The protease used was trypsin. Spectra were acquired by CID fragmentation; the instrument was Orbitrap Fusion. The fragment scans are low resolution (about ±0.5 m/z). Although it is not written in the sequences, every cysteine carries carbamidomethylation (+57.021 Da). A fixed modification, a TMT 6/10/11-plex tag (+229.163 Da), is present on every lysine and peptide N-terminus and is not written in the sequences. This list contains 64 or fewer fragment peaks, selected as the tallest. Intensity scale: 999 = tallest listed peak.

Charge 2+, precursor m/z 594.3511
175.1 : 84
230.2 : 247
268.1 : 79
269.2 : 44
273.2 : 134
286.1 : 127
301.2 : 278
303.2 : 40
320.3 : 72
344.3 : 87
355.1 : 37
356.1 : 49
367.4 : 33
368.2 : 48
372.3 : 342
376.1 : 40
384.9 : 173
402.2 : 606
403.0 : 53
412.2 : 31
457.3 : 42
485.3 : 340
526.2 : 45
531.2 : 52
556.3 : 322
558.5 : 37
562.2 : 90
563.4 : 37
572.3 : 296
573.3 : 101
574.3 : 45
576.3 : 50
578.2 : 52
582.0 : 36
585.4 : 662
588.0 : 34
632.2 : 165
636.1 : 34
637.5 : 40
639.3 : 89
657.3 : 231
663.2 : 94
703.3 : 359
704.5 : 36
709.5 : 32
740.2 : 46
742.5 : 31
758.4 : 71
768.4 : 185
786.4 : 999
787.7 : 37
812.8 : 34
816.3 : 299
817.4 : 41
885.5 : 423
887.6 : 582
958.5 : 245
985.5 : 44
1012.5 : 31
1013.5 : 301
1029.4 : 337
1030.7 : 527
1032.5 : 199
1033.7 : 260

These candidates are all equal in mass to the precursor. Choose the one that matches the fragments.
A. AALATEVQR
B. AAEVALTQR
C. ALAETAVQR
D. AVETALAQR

A fits best. Count of matched b and y ions: 16 for A, 10 for B, 11 for C and 7 for D.

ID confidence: 99%
Labelled peaks: 175.1: y1; 273.2: a1; 286.1: y2-NH3; 301.2: b1; 303.2: y2; 344.3: a2; 372.3: b2; 402.2: y3; 457.3: a3; 485.3: b3; 531.2: y4; 556.3: b4; 585.4: prec-H2O^2; 632.2: y5; 639.3: b5-H2O; 657.3: b5; 703.3: y6; 704.5: y6 13C; 758.4: a6; 768.4: b6-H2O; 786.4: b6; 816.3: y7; 817.4: y7 13C; 885.5: b7; 887.6: y8; 985.5: a8; 1013.5: b8